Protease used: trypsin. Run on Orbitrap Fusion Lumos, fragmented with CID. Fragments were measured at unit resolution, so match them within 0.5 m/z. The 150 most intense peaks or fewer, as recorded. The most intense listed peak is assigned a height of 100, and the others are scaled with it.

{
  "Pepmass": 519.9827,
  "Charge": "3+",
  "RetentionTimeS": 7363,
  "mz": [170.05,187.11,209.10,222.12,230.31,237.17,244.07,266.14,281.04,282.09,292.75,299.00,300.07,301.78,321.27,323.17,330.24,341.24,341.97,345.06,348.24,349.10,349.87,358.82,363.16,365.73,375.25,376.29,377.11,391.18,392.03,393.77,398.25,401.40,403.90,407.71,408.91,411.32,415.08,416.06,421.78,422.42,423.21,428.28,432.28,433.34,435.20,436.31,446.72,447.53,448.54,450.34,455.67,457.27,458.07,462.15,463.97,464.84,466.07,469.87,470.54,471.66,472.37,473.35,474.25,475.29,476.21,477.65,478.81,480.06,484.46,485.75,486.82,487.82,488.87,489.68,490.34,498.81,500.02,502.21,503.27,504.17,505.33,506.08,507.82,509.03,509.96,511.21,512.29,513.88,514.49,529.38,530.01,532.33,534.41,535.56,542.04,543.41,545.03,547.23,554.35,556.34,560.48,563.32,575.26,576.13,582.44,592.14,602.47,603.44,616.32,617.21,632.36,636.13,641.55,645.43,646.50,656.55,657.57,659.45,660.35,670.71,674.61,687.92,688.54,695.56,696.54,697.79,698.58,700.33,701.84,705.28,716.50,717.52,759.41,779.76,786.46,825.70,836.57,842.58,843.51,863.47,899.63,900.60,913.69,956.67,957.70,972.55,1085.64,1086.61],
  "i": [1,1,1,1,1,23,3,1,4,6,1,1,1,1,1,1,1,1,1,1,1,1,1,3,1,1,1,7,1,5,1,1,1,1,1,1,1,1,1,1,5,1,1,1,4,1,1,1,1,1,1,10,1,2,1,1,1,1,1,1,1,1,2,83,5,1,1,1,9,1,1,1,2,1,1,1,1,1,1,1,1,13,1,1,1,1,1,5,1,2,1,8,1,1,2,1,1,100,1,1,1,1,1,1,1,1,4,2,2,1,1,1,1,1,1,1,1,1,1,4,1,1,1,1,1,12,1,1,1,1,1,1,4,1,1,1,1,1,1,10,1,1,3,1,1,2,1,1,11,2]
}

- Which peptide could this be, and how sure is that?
  RGLALALFGGEPK[TMT6plex] (prob. 99%)

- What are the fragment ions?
  237.17,y2++
358.82,y5++
376.29,y1
377.11,y1 iso1
421.78,b8++
432.28,y6++
450.34,b9++
473.35,y2
474.25,y2 iso1
478.81,b10++
543.41,b11++
582.44,b6
659.45,y4
660.35,y4 iso1
695.56,b7
696.54,b7 iso1
716.50,y5
717.52,y5 iso1
842.58,b8
843.51,b8 iso1
899.63,b9
900.60,b9 iso1
956.67,b10
957.70,b10 iso1
1085.64,b11
1086.61,b11 iso1

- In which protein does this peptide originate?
  DNA replication licensing factor MCM2 (MCM2, P49736), residues 493 to 505.